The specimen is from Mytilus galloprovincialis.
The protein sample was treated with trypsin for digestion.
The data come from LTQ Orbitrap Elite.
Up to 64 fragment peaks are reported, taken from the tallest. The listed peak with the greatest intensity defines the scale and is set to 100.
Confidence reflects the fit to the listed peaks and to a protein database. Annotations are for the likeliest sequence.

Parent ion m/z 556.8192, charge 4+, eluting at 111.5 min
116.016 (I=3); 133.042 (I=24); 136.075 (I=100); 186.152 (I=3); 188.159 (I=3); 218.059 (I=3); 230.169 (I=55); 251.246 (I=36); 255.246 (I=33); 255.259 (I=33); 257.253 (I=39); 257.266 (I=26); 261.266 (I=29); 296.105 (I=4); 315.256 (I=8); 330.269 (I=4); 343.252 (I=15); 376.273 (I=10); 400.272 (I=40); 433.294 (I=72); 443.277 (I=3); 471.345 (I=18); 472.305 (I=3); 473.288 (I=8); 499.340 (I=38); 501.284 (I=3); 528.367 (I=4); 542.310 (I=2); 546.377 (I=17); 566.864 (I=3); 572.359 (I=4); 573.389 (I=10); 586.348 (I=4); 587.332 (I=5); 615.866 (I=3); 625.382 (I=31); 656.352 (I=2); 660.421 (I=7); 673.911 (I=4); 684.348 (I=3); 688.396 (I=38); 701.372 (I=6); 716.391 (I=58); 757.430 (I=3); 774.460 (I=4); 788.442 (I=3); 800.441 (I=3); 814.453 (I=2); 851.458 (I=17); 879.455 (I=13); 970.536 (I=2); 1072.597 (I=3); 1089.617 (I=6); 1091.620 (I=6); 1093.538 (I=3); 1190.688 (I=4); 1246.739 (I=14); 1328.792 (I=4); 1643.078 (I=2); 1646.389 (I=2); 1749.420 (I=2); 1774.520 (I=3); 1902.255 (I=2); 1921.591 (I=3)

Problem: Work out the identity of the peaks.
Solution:
| m/z | ion |
|---|---|
| 136.075 | imm(Y) |
| 433.294 | y2 |
| 716.391 | b5 |
| 230.169 | intact tag |
| 400.272 | b2 |
| 499.340 | b3 |
| 688.396 | a5 |
| 133.042 | imm(C(cam)) |
| 471.345 | a3 |
| 851.458 | a6 |
| 546.377 | y3 |
| 343.252 | b1 |
| 1246.739 | y7 |
| 879.455 | b6 |
| 376.273 | y1 |
| 315.256 | a1 |
| 473.288 | DK(+229.16) internal |
| 660.421 | y4 |
| 701.372 | DK(+229.16)NN internal |
| 587.332 | DK(+229.16)N internal |
| 572.359 | VDK(+229.16) internal |
| 528.367 | y3-H2O |
| 1328.792 | y8-NH3 |
| 586.348 | K(+229.16)NN internal |
| 774.460 | y5 |
| 1093.538 | b8 |
| 218.059 | GC(+57.02) internal |
| 757.430 | y5-NH3 |
| 472.305 | K(+229.16)N internal |

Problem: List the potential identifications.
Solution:
  (+229.16)-IGVGC(+57.02)YVDK(+229.16)NNLGK(+229.16), very high

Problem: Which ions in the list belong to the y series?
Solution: y1, y2, y3, y4, y5 and y7.

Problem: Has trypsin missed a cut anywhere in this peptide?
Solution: Yes, 1: after K9.